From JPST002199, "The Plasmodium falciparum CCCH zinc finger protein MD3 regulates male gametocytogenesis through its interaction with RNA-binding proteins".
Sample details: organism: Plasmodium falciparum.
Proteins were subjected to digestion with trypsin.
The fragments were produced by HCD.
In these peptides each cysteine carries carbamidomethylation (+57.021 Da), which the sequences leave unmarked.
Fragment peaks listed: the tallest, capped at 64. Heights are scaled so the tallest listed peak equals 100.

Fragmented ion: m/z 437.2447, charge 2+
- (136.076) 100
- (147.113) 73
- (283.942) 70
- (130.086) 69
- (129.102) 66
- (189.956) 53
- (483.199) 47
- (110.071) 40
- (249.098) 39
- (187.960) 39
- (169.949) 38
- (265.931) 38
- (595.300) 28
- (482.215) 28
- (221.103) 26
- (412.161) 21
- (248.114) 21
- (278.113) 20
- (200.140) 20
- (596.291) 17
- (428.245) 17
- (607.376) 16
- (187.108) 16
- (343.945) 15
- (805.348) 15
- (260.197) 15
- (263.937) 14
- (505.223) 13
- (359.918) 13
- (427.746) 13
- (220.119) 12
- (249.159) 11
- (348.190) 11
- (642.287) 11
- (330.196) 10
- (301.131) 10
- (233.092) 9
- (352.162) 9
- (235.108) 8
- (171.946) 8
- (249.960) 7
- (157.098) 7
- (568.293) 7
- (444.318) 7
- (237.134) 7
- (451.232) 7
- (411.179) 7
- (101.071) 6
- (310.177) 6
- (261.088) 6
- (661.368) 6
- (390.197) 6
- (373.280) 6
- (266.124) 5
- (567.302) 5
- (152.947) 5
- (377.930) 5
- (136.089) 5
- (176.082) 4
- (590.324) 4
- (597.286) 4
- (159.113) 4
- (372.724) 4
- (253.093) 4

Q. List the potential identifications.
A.
- DVHVIYK: good, 95%

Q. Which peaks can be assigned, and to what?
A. immonium Y (136.076), y1 (147.113), y1-NH3 (130.086), y1-H2O (129.102), immonium H (110.071), p-H2O^2+ (428.245), a2 (187.108), y5^2+ (330.196), b3 (352.162), b4 (451.232), y2 (310.177)
Apparently also in the isolation window: IYNIYHDNEK (3+), giving y3 (390.197), y4 (505.223), y5 (642.287), y6 (805.348)